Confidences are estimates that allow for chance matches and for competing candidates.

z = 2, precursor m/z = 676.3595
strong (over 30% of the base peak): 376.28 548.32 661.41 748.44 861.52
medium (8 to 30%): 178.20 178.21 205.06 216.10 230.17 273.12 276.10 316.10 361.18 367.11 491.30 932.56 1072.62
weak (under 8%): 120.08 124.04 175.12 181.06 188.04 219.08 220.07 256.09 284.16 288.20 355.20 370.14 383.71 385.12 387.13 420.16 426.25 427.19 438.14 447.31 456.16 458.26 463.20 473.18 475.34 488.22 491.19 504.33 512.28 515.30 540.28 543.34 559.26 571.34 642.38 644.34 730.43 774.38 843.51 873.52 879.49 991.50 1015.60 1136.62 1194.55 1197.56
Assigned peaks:
y1 +K[+229.1629] 376.28
y2 +D 491.30
y3 +G 548.32
y4 +L 661.41
y5 +S 748.44
y6 +L 861.52
y7 +A 932.56
y9 +GM[+15.9949] 1136.62
b2 +SQ 216.10
b3 +G 273.12
b4 +M[+15.9949] 420.16
b5 +A 491.19
y5-H2O 730.43
y6-H2O 843.51
y8-CH4SO 1015.60
y9-CH4SO 1072.62
b3-NH3 256.09
b5-CH4SO 427.19
b5-H2O 473.18
b6-CH4SO 540.28
a5 463.20
int(GM[+15.9949]) 205.06
int(M[+15.9949]A) 219.08
int(GM[+15.9949]A) 276.10
tag ion 230.17
Possible identities:
* SQGM[+15.9949]ALSLGDK[+229.1629]	0.99
Modifications: oxidation on M4 and a TMT 6/10/11-plex tag on K11 | Bond coverage: 9 of 10 | Source protein: Coatomer subunit beta (Copb1, Q9JIF7) | Location: 933-943 | Observed mass: 1350.704 Da

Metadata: The sample under study is from Mus musculus. Recorded for this sample: run type: fraction series; material: liver; genotype: Hlcs floxed; time: 24 h fasted; tmt mix: eGFP-injected control and iCre-injected Hlcs liver knockout; fraction: 20. The proteins had been digested by trypsin. Peptides were fragmented with HCD and the spectra were recorded on Orbitrap Fusion Lumos.